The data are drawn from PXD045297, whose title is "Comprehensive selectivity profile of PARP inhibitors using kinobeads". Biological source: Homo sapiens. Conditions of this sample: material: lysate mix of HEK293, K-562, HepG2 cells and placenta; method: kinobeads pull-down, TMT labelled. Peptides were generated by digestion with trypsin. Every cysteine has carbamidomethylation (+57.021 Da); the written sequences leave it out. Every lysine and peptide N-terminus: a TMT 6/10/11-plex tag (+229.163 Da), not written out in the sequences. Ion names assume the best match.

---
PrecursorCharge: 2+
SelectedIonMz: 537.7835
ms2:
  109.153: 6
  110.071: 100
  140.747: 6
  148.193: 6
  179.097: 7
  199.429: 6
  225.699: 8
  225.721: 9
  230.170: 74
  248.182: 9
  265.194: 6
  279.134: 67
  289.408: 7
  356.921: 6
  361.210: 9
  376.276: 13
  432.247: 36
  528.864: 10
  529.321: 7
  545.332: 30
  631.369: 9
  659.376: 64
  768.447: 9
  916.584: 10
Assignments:
279.134,y2
361.210,b1
432.247,b2
545.332,b3
659.376,b4
110.071,imm(H)
230.170,whole tag
Potential peptides:
- MALNHPY, probability 0.95
Theoretical neutral mass: 1073.5531 Da
Precursor mass error: -0.6 ppm
Share of listed intensity explained: 74%
Bond coverage: 5 of 6
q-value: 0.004
Source protein: Cyclin-dependent kinase 1 (CDK1, P06493)
Residues: 280-286
Species: Homo sapiens
Cleavage: one end was not made by the enzyme
Order taken from the database: P6-Y7